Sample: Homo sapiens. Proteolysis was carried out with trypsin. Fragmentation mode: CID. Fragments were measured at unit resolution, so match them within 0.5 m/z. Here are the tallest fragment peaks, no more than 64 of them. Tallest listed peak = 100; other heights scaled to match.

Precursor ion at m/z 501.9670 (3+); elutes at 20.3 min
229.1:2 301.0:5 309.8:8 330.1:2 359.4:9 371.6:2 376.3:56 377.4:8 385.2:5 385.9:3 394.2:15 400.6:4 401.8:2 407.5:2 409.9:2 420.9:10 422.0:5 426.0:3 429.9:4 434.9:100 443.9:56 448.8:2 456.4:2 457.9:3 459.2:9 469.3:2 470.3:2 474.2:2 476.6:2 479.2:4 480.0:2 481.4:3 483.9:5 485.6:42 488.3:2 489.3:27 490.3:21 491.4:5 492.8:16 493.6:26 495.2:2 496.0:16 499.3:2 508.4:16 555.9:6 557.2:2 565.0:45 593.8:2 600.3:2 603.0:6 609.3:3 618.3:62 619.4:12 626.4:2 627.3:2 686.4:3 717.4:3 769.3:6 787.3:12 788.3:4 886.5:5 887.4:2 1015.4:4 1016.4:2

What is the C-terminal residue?
Residue: lysine (K).

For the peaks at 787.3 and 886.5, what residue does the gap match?
The spacing comes out at 99.2. That corresponds to valine (V), residue mass 99.1.

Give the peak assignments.
309.8: y3^2+; 359.4: y4^2+; 376.3: y1; 377.4: y1 13C; 394.2: b7^2+; 434.9: b8-18^2+; 443.9: b8^2+; 489.3: y2 or y6^2+; 496.0: prec-18^3+; 508.4: b9^2+; 565.0: b10^2+; 600.3: y3-18; 618.3: y3; 619.4: y3 13C; 717.4: y4; 787.3: b7; 788.3: b7 13C; 886.5: b8; 887.4: b8 13C; 1015.4: b9; 1016.4: b9 13C

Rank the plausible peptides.
#1 GNAQRIFVELK[TMT6plex], near certain, 98%